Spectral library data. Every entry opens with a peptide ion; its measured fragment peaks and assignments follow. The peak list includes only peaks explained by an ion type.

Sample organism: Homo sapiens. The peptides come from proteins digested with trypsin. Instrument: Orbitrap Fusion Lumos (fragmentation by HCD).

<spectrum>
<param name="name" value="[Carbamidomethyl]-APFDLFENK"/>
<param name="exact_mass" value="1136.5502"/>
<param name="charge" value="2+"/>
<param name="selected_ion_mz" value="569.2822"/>
<mz>120.08 129.07 129.10 147.11 198.12 226.12 261.15 505.25 537.27 650.35 765.38 912.44 1009.50</mz>
<y>43.3 10.3 27.4 12.9 10.7 16.2 21.3 100.0 17.8 28.5 32.1 66.2 70.5</y>
<ion>"imm F" "b1" "y1-H2O" "y1" "a2" "b2" "y2" "y8^2" "y4" "y5" "y6" "y7" "y8"</ion>
</spectrum>
Estimated probability: 85%

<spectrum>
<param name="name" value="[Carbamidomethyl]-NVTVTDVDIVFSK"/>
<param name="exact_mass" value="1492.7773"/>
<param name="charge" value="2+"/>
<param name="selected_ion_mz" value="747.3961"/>
<mz>129.10 144.08 147.11 172.07 173.13 201.12 234.14 243.14 271.14 354.17 355.16 372.19 381.21 453.24 480.28 593.37 708.39 738.38 807.46 922.48 1023.53 1122.60 1223.64</mz>
<y>6.4 10.0 3.5 11.1 4.2 4.1 6.3 79.7 35.6 12.5 6.7 7.4 7.5 9.1 9.6 3.2 5.9 4.2 8.1 11.4 40.0 21.0 100.0</y>
<ion>"y1-H2O" "a1" "y1" "b1" "int(VT-CO)" "int(VT)" "y2" "a2" "b2" "b3-H2O" "b3-NH3" "b3" "y3" "b4-H2O" "y4" "y5" "y6" "parent-H2O^2" "y7" "y8" "y9" "y10" "y11"</ion>
</spectrum>
Estimated probability: 85%